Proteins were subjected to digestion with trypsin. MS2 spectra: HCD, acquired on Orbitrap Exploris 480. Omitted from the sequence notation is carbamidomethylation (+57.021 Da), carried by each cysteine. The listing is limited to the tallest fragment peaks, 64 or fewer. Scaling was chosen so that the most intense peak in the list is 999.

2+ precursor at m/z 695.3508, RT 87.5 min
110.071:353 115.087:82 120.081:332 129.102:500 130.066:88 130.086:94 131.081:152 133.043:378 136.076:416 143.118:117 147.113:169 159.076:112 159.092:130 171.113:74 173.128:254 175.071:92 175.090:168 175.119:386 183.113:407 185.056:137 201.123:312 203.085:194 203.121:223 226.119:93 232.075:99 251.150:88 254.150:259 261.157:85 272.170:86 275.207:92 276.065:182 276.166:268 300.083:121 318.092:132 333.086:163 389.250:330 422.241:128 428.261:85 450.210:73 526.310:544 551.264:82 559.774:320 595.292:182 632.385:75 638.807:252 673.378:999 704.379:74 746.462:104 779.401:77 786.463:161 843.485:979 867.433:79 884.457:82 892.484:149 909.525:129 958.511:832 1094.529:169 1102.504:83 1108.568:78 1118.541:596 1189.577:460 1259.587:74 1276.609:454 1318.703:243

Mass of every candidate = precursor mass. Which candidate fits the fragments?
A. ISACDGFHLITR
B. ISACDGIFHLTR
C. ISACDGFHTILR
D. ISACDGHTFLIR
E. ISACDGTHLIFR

ISACDGIFHLTR, candidate B. Compare the matched b and y ions: 14 for A, 16 for B, 13 for C, 13 for D and 12 for E.

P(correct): 0.99
Fragment assignments: 175.12 (y1+), 276.17 (y2+), 389.25 (y3+), 526.31 (y4+), 673.38 (y5+), 786.46 (y6+), 843.49 (y7+), 422.24 (y7++), 958.51 (y8+), 1118.54 (y9+), 559.77 (y9++), 1189.58 (y10+), 595.29 (y10++), 1276.61 (y11+), 638.81 (y11++), 201.12 (b2+), 551.26 (y9-NH3++), 1259.59 (y11-NH3+), 183.11 (b2-H2O+), 254.15 (b3-H2O+), 173.13 (a2+), 131.08 (int(SA-CO)), 143.12 (int(GI-CO)), 159.08 (int(SA)), 171.11 (int(GI)), 232.08 (int(AC)), 251.15 (int(HL)), 276.07 (int(CD)), 333.09 (int(CDG)), 110.07 (H immonium), 120.08 (F immonium), 133.04 (C(cam) immonium)